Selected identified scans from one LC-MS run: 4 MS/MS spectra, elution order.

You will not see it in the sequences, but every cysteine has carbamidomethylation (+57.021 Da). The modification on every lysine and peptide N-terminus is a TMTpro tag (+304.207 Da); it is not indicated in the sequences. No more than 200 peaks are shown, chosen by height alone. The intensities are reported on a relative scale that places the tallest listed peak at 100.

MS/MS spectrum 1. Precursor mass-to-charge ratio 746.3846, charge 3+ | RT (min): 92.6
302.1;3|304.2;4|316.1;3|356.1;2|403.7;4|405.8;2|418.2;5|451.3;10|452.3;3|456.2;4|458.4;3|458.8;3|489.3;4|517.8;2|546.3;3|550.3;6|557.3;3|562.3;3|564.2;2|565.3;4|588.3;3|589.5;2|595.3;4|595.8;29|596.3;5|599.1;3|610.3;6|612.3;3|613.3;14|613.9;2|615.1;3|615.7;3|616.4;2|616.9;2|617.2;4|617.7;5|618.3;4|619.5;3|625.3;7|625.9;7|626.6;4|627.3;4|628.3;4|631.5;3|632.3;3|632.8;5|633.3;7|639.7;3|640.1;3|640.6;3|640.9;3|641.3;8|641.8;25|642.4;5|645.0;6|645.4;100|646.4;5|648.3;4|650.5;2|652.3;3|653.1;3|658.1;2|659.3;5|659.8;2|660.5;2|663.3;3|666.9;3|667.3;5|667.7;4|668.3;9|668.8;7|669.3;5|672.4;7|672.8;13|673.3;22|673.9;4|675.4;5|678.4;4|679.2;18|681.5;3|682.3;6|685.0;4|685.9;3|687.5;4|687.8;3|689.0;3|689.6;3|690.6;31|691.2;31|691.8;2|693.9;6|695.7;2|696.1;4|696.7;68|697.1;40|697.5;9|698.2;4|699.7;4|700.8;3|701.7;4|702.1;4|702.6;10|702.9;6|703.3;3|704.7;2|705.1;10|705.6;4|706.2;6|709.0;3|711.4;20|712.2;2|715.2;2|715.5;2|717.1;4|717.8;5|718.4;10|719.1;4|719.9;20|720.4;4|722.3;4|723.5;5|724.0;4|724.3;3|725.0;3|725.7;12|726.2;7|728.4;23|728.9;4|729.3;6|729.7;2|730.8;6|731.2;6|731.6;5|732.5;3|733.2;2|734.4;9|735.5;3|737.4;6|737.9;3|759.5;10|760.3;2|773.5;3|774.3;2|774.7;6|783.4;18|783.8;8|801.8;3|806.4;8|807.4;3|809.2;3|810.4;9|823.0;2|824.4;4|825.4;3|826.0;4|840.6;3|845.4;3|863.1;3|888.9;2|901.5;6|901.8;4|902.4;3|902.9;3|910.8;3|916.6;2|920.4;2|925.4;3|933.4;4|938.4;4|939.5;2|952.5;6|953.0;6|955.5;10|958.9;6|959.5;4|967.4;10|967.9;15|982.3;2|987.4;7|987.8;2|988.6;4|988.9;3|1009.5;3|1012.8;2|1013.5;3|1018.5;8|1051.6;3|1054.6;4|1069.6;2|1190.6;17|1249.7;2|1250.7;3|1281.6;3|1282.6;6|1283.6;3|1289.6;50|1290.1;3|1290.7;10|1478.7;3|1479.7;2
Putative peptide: CFVVDENGGPVSPSAITAL
Certainty: good
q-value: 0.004 | Cleavage: one end was not made by the enzyme
What each peak is: 690.6 = b10(2+), 641.8 = b9(2+), 711.4 = b3, 783.4 = b12(2+), 967.9 = b16(2+), 613.3 = b8(2+), 759.5 = y8, 955.5 = y10, 810.4 = b4, 1018.5 = b17(2+), 1282.6 = b9, 1054.6 = b6, 304.2 = y3, 612.3 = b2, 1283.6 = b9 M+1, 1069.6 = y12, 760.3 = y8 M+1

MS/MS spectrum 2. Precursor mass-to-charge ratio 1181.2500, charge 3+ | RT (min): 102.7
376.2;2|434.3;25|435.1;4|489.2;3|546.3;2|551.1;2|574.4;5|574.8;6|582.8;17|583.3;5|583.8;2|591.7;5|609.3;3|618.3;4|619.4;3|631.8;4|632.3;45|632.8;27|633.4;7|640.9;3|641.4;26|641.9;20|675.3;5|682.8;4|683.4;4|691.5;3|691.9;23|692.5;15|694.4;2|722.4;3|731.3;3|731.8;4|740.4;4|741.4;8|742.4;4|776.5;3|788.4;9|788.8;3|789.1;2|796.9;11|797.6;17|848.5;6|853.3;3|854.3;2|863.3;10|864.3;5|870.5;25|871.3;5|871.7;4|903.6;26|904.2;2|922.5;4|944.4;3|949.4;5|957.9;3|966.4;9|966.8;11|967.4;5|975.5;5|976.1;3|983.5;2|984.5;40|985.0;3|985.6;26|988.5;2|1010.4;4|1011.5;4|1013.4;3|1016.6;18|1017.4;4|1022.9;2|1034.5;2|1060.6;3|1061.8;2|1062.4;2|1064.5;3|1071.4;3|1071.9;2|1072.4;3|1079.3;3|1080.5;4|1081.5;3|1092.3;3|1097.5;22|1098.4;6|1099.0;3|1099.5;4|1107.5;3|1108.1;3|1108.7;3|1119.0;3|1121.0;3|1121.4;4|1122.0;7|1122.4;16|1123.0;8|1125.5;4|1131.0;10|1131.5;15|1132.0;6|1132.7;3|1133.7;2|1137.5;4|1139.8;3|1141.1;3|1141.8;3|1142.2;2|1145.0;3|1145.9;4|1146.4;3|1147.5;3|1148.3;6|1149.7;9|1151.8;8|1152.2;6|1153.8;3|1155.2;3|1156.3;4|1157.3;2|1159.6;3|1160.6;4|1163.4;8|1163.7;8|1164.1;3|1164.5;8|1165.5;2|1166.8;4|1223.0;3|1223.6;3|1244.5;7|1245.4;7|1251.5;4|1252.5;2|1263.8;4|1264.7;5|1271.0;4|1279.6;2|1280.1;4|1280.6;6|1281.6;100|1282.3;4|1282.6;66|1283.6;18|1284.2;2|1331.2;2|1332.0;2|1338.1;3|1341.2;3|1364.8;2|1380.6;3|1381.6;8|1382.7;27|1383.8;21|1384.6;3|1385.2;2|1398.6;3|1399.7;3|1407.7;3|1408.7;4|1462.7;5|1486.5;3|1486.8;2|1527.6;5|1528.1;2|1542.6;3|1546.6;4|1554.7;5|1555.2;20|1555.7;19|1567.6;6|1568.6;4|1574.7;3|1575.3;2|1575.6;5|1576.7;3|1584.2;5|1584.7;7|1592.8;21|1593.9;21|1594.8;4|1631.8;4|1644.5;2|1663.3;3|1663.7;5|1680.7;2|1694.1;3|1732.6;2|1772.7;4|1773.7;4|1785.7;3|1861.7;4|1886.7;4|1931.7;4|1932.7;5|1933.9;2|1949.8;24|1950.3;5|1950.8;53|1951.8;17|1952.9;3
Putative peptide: EPPLENPTVTPIPGDLCYFSFSGTELGTQA
Certainty: good
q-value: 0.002 | Cleavage: one end was not made by the enzyme
What each peak is: 1281.6 = b9, 984.5 = b6, 1382.7 = b10, 641.4 = b9(2+), 434.3 = b1, 870.5 = b5, 1949.8 = y18, 691.9 = b10(2+), 1097.5 = y11, 1592.8 = b12, 1593.9 = b12 M+1, 796.9 = b12(2+), 863.3 = y9, 1149.7 = b18(2+), 1164.5 = b8-18, 741.4 = b4, 1244.5 = y12, 1245.4 = y12 M+1, 1098.4 = y11 M+1, 1567.6 = y14, 864.3 = y9 M+1, 1010.4 = y10, 618.3 = y6, 1568.6 = y14 M+1, 435.1 = b1 M+1, 742.4 = b4 M+1, 1011.5 = y10 M+1, 489.2 = y5, 1407.7 = y13, 376.2 = y4, 1165.5 = b8-18 M+1, 1680.7 = y15

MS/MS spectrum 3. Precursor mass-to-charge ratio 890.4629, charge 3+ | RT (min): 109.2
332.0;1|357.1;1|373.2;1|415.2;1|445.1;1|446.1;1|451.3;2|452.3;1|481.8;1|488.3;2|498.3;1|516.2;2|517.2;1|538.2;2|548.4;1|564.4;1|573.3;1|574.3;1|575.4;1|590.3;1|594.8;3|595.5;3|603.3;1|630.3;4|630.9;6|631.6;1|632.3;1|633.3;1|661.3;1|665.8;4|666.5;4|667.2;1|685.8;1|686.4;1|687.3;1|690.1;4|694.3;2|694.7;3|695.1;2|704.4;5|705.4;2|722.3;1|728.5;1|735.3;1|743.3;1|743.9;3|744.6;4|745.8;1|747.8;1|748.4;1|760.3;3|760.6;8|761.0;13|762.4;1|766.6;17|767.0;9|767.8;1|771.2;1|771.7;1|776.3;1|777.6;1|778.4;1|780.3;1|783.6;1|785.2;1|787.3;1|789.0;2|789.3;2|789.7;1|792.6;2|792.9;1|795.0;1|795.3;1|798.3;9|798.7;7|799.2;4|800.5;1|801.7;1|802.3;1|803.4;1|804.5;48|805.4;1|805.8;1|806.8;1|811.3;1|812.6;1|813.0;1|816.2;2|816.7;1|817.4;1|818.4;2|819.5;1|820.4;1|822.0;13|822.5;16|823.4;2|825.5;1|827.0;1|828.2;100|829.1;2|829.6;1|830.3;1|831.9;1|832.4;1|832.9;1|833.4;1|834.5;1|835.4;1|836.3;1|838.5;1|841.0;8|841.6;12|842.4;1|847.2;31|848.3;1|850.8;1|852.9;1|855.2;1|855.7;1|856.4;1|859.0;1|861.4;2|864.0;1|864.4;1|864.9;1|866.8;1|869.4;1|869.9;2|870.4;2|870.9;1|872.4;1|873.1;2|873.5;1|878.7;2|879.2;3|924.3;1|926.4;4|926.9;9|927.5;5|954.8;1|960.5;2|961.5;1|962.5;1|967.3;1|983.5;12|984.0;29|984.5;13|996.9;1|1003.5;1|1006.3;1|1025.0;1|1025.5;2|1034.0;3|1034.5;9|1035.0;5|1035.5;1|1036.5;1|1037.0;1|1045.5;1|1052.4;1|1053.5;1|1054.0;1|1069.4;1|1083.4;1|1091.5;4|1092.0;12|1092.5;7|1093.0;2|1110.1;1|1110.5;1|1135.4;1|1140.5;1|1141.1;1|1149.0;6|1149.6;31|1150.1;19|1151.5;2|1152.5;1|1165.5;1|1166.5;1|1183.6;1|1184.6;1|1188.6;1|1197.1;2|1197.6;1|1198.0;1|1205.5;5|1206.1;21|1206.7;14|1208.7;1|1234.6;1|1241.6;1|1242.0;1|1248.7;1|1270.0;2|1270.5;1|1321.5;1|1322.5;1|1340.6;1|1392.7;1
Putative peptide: DAVWGELLAAGVDHLNTDDLAGL
Certainty: good
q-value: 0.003 | Cleavage: one end was not made by the enzyme
What each peak is: 1149.6 = b19(2+), 984.0 = b16(2+), 1206.1 = b20(2+), 1092.0 = b18(2+), 798.3 = y16(2+), 926.9 = b15(2+), 1034.5 = b17(2+), 704.4 = y7, 743.9 = b12(2+), 488.3 = y5, 818.4 = y8, 705.4 = y7 M+1, 819.5 = y8 M+1

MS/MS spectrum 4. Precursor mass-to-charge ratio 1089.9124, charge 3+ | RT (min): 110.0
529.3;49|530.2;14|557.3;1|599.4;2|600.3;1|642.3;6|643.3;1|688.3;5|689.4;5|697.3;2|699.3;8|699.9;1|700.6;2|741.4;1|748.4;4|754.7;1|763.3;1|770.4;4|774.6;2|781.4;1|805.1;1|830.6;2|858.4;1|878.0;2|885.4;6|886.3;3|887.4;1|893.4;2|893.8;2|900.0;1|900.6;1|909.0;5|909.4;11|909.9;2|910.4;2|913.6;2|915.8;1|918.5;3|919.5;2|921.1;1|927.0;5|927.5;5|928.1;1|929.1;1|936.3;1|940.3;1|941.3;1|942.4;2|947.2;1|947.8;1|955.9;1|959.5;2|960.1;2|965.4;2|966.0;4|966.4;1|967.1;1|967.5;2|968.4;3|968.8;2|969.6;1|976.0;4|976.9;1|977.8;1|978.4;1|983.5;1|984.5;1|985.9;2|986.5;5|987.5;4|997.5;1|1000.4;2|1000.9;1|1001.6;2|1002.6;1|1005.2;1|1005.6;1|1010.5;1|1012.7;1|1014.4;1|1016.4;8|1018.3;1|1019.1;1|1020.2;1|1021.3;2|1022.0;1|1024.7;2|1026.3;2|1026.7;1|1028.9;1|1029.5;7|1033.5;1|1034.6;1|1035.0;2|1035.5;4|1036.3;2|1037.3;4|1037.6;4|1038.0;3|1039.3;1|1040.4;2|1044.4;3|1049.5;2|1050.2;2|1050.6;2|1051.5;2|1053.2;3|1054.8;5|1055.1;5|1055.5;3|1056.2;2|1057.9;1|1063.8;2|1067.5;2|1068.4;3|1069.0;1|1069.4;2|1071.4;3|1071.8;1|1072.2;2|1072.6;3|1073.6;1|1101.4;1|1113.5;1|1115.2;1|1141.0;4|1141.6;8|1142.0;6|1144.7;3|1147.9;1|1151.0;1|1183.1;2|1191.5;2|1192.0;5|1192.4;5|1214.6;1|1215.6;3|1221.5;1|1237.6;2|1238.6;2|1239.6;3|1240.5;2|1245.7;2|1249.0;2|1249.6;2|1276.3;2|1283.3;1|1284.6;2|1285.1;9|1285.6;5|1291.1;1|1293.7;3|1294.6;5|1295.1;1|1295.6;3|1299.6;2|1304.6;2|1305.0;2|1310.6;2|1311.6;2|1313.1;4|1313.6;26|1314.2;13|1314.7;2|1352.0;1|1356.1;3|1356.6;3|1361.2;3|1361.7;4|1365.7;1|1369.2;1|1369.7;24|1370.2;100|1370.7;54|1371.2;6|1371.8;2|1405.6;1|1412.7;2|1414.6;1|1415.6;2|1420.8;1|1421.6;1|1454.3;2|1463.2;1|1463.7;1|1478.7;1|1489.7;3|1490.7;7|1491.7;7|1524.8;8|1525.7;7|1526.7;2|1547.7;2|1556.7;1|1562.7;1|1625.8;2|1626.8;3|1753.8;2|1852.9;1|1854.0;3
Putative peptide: WGTVGLSSFATLTQVDTLVTDAGLPADAR at M+1
Certainty: firm
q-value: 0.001
What each peak is: 1370.2 = b24(2+), 529.3 = y5, 1313.6 = b23(2+), 530.2 = y5 M+1, 1285.1 = b22(2+), 1524.8 = b12, 699.3 = y7, 1525.7 = b12 M+1, 642.3 = y6, 885.4 = y9, 986.5 = y10, 927.0 = b15(2+), 770.4 = y8, 748.4 = b4, 918.5 = b6, 886.3 = y9 M+1, 1310.6 = b10, 919.5 = b6 M+1, 1311.6 = b10 M+1, 643.3 = y6 M+1

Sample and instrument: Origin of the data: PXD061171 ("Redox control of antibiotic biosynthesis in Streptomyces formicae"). Material from Streptomyces formicae was analysed. Digested with trypsin. Spectra from Orbitrap Eclipse, fragmentation method CID. Low-resolution MS/MS; allow 0.5 m/z on fragment masses.